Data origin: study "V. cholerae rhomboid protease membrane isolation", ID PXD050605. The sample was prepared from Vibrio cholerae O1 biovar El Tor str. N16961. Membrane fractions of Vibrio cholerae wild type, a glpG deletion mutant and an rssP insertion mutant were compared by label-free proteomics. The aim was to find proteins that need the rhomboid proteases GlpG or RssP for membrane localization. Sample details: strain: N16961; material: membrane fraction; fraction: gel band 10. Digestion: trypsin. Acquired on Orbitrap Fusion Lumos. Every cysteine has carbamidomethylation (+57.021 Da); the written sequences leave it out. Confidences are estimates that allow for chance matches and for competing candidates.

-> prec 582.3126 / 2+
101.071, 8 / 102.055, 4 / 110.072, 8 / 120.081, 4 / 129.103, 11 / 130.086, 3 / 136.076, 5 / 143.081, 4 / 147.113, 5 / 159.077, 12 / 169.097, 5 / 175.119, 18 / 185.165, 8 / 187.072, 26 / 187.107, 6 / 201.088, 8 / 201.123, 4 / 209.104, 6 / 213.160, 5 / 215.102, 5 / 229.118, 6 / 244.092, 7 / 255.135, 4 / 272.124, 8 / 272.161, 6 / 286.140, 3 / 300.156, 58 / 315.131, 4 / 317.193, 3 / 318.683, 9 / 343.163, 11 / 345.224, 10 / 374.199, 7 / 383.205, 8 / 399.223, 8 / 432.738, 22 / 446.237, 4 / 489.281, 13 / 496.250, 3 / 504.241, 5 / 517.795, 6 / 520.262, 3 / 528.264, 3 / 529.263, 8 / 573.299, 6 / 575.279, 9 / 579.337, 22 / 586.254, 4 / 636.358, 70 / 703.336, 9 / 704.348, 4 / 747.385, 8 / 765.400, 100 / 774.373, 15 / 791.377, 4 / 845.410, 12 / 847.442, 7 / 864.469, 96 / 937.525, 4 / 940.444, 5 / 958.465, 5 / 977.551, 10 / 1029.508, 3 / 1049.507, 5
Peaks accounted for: {"102.06": "immonium E", "110.07": "immonium H", "159.08": "a(2)", "175.12": "y(1)", "185.17": "int(IV-CO)", "187.07": "b(2)", "201.12": "int(VE-CO)", "213.16": "int(IV)", "229.12": "int(VE)", "272.16": "a(3)", "286.14": "int(VEG)", "300.16": "b(3)", "318.68": "y(6) 2+", "345.22": "y(3)", "374.20": "y(7)-H2O 2+", "383.21": "y(7) 2+", "399.22": "b(4)", "432.74": "y(8) 2+", "489.28": "y(9) 2+", "528.26": "b(5)", "579.34": "y(5)", "636.36": "y(6)", "747.39": "y(7)-H2O", "765.40": "y(7)", "847.44": "y(8)-NH3", "864.47": "y(8)", "977.55": "y(9)"}
Assignment: DAIVEGPHGIR
Est. probability: 99%
Could also be: none
Calculated mass: 1162.6095 Da; Mass error: +1.0 ppm; Intensity explained: 71%; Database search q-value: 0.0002; Organism: Vibrio cholerae